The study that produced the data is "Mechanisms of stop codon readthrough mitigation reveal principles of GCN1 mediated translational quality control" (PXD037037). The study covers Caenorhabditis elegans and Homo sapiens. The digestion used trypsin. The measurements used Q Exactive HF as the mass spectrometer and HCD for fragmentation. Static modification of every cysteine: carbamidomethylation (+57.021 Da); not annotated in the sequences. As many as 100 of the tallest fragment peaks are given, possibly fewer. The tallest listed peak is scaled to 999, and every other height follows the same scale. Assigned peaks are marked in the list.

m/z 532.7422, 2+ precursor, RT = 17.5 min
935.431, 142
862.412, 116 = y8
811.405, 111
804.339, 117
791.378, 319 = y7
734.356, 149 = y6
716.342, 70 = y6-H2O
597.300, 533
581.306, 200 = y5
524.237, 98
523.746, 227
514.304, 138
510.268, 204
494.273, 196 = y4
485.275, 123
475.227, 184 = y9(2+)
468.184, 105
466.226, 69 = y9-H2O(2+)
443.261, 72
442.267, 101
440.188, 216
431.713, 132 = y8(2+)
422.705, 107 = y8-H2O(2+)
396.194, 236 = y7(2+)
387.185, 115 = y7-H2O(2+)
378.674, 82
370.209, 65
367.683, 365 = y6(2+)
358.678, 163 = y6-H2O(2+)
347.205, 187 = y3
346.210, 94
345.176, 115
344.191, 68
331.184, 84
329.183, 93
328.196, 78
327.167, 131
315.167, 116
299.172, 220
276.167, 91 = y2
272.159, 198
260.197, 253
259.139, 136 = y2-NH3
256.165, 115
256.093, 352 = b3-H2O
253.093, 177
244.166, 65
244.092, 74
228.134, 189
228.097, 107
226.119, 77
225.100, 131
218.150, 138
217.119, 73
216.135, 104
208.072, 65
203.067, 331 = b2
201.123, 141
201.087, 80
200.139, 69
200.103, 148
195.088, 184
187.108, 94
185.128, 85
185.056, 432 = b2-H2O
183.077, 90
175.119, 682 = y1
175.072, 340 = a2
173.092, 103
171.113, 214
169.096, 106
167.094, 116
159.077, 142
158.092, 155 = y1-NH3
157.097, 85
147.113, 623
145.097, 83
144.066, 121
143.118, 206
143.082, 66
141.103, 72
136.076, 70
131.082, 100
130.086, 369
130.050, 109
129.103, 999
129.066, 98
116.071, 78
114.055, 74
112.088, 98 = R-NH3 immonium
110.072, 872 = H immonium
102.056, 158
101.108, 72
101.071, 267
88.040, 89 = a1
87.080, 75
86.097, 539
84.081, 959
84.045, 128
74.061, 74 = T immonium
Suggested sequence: DSAGH[Oxidation]SFATR
Conf.: 0.35